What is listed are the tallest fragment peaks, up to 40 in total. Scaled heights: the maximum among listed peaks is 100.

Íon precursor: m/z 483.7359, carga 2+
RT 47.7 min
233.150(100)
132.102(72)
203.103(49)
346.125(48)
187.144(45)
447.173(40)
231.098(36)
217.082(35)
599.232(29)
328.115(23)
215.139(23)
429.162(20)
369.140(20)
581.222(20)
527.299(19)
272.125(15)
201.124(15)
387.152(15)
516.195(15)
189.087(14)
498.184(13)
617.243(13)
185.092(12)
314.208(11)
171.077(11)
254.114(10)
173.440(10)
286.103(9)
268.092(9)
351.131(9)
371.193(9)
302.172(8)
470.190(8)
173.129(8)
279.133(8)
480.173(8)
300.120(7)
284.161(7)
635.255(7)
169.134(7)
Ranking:
- TEDTSTVTI (confident, 99%)
Modified residues: none; Elemental formula: C39H67N9O19; Calculated monoisotopic mass: 965.4553 Da; Matched intensity: 66%; Bonds covered: 6 of 8; Source protein: Alpha-protein kinase 2 (ALPK2, Q86TB3); Organism: Homo sapiens; Precursor neutral mass: 965.457 Da; Order not fixed by the main ion series: T1-E2, S5-T6
Identified fragments: y(1) at 132.10, y(2) at 233.15, b(2) at 231.10, b(3) at 346.13, b(4) at 447.17, b(6) at 635.26, y(2)-H2O at 215.14, y(3)-H2O at 314.21, b(3)-H2O at 328.12, b(4)-H2O at 429.16, b(5)-H2O at 516.20, b(6)-H2O at 617.24, a(2) at 203.10, internal TS-H2O at 171.08, internal TV-CO at 173.13, internal TS at 189.09, internal TV at 201.12, internal DT at 217.08, internal TVT-H2O at 284.16, internal TVT at 302.17

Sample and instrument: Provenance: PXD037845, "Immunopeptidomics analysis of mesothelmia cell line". The material is from Homo sapiens. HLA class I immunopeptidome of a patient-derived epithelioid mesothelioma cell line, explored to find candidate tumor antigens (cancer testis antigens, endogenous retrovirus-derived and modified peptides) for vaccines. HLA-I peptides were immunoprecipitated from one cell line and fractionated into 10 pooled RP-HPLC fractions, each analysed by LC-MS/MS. Sample preparation did not include digestion with a protease. MS instrument: Orbitrap Fusion.